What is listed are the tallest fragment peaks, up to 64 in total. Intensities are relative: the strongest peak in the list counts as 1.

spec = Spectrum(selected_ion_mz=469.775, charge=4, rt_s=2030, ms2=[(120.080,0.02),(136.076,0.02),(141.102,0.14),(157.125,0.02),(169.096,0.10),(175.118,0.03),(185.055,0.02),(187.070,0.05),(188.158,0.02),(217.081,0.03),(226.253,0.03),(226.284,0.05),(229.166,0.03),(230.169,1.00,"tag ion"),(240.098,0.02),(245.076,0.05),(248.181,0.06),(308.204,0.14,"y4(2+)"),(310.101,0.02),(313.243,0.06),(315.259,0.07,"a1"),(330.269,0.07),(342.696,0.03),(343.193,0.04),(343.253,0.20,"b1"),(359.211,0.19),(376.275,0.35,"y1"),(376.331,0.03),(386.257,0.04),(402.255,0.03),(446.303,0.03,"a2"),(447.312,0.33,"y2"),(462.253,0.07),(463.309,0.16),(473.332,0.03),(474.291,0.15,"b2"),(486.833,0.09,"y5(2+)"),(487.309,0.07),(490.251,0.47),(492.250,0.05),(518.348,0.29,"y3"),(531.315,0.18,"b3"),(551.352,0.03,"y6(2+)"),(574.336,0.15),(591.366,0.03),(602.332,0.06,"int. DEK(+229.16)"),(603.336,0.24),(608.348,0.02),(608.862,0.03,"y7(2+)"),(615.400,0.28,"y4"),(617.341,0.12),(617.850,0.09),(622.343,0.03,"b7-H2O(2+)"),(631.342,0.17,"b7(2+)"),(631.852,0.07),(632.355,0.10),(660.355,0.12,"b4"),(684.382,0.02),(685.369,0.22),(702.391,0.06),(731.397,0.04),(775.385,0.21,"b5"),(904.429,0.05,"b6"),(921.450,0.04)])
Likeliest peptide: (+229.16)-LMGEDEK(+229.16)PAAK(+229.16)
Conf.: 99%
Formula: C74[13C]12H145N16[15N]3O24S
Theoretical neutral mass: 1875.0744 Da
Matched intensity: 54%
Cleavages seen: 10 of 10
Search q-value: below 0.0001
Taxon: Homo sapiens
Neutral mass: 1875.071 Da

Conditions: Material from Homo sapiens was analysed. Conditions of this sample: strain: SaOS-2; material: osteosarcoma cells; tmt mix: MST4 overexpression and empty vector control, three replicates each. Protease for the digest: trypsin. Fragmentation was carried out by HCD, with Orbitrap Fusion as the instrument.